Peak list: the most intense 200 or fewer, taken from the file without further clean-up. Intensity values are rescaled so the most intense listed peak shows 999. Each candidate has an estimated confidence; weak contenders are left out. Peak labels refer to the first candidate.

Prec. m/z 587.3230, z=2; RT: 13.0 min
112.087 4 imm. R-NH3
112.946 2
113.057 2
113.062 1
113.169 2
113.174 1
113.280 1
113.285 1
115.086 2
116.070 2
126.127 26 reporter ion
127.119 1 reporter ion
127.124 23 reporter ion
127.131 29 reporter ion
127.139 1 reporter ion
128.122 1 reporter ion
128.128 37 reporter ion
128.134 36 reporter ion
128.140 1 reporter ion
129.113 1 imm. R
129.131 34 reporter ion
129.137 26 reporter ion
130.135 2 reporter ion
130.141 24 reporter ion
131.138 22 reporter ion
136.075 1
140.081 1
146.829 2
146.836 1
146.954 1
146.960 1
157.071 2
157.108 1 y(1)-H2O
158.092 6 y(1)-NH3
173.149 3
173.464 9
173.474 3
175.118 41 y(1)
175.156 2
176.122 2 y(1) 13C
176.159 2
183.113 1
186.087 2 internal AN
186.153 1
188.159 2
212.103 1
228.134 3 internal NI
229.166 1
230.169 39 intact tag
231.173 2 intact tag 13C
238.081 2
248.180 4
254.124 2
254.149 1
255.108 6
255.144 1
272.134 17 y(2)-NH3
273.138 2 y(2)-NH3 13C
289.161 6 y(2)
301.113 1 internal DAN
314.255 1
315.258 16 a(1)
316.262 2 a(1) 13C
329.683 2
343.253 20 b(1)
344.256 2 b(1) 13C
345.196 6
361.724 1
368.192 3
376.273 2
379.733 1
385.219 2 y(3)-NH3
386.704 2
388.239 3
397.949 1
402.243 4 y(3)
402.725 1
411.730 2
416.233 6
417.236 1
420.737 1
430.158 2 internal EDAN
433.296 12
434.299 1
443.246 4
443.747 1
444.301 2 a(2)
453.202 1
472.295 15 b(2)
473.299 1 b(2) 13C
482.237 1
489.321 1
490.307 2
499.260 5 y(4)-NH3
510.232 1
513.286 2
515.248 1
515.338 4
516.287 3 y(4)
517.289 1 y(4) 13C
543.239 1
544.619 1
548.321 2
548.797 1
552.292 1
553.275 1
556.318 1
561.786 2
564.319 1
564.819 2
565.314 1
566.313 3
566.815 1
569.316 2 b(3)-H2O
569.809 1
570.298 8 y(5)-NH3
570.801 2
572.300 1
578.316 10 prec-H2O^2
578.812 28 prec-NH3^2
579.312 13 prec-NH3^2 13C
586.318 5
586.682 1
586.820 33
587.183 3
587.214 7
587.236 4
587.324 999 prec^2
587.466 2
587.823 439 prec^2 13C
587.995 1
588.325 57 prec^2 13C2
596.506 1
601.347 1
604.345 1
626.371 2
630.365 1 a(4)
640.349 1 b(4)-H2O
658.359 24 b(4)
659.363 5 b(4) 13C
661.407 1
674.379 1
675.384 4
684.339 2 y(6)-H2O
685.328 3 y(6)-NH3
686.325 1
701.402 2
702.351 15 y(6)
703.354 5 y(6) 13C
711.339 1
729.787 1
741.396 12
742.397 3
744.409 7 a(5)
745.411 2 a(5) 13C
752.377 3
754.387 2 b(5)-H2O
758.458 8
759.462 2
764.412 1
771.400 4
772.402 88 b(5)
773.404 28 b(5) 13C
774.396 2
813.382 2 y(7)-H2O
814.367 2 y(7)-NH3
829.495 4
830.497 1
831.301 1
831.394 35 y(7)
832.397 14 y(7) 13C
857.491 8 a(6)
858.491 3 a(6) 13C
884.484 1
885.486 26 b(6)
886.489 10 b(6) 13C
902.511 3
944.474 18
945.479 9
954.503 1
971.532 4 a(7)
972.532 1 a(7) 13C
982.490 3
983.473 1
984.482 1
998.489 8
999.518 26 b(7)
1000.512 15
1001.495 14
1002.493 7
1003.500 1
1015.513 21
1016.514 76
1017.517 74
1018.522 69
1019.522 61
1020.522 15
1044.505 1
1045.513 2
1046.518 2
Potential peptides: {"[TMT6plex]-IEDANINR": "99%"}
Formula: C46[13C]4H85N14[15N]O17 | Calculated monoisotopic mass: 1172.6352 Da | Error: -3.2 ppm | Cleavages seen: 6 of 7 | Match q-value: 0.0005 | Observed mass: 1172.631 Da

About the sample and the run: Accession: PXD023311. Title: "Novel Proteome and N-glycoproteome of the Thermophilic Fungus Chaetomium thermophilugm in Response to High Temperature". Sample: Thermochaetoides thermophila. Cleaved with trypsin. Note that the data were acquired on Q Exactive Plus with HCD fragmentation.